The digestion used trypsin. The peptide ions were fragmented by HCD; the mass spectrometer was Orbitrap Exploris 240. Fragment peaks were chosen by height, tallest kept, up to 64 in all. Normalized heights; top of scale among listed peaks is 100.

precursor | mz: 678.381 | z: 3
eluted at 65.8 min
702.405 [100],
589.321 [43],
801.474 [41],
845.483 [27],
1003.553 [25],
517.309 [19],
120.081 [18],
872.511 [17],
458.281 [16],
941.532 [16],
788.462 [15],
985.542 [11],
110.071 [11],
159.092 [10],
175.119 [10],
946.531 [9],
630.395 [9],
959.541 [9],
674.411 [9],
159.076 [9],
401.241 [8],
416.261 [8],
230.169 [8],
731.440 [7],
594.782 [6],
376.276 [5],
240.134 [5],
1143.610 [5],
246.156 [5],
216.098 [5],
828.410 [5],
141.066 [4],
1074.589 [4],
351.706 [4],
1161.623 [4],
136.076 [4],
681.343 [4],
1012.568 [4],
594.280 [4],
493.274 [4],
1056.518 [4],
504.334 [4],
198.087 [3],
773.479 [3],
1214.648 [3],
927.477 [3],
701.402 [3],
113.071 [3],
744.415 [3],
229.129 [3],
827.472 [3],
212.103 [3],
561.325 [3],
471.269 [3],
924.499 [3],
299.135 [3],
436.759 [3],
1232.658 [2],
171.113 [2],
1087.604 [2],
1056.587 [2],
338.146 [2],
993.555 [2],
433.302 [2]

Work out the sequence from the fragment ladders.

The precursor m/z of 678.381 at charge 3+ translates to a neutral mass of 2032.121 Da.

y series, reading in from the C-terminus, initial value water plus a proton (19.018):
y1 175.119: +156.101 = R
y2 246.156: +71.037 = A
y4 416.261: +170.105 = a gap, perhaps A + V, or G + L/I
y5 517.309: +101.048 = T
y6 630.395: +113.086 = L/I
y7 731.440: +101.045 = T
y8 788.462: +57.022 = G
y9 845.483: +57.021 = G
y10 946.531: +101.048 = T
y11 1003.553: +57.022 = G
y12 1074.589: +71.036 = A
y13 1161.623: +87.034 = S
y14 1232.658: +71.035 = A
Mass difference, last y ion to MH+: 800.47 = unidentified residues

For the b series, read from the N-terminus and start from a proton (1.007):
b2 458.281: +457.274 = a gap, perhaps D + L/I, or E + V, or M + P, after taking off the terminal +229.16
b3 589.321: +131.040 = M
b4 702.405: +113.084 = L/I
b5 801.474: +99.069 = V
b6 872.511: +71.037 = A
b7 959.541: +87.030 = S
b 1087.604: +128.063 = a gap, perhaps Q, or A + G

These singly charged ions give only part of the sequence: {457.274}MLVASAGTGGTLT{170.105}AR. Any L could be I.

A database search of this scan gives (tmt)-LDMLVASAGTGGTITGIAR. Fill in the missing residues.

(tmt)-LD weighs 457.274, for the gap of 457.274.
GI weighs 170.106, for the gap of 170.105.
Whole peptide: calculated 2032.119 Da, measured 2032.121.

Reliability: firm, 99%
Labelled peaks:
175.119  y1
246.156  y2
416.261  y4
517.309  y5
630.395  y6
731.440  y7
788.462  y8
845.483  y9
946.531  y10
1003.553  y11
1074.589  y12
1161.623  y13
1232.658  y14
458.281  b2
589.321  b3
702.405  b4
801.474  b5
872.511  b6
959.541  b7
1087.604  b9
229.129  y2-17
827.472  y9-18
985.542  y11-18
493.274  y11-18^2
1056.587  y12-18
1143.610  y13-18
1214.648  y14-18
941.532  b7-18
1012.568  b8-18
561.325  a3
674.411  a4
773.479  a5
141.066  int AS-18
159.076  int AS
171.113  int VA
198.087  int SAG-18
216.098  int SAG
230.169  cleaved tag